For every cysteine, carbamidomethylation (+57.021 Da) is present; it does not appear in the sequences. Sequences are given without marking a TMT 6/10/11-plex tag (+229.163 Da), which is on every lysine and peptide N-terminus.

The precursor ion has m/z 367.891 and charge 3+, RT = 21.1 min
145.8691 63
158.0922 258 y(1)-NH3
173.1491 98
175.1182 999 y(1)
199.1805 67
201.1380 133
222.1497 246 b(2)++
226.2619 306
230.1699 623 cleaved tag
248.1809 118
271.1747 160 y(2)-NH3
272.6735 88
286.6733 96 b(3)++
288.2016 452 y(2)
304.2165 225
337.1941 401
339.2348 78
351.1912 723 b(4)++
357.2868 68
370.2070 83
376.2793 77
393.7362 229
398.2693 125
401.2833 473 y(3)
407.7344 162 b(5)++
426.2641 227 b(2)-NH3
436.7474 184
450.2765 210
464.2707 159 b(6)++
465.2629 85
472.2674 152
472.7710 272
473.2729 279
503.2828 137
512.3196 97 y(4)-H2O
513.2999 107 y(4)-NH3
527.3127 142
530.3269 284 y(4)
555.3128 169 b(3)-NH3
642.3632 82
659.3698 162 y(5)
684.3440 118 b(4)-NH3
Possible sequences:
1. GREELLR, very high
Chemical formula: C44[13C]4H85N14[15N]O14 | Observed mass: 1100.651 Da

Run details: Material from Homo sapiens was analysed. The sample: strain: SaOS-2; material: osteosarcoma cells; tmt mix: MST4 overexpression and empty vector control, three replicates each. The digesting enzyme was trypsin. Tandem mass spectra were obtained on Orbitrap Fusion by means of HCD fragmentation.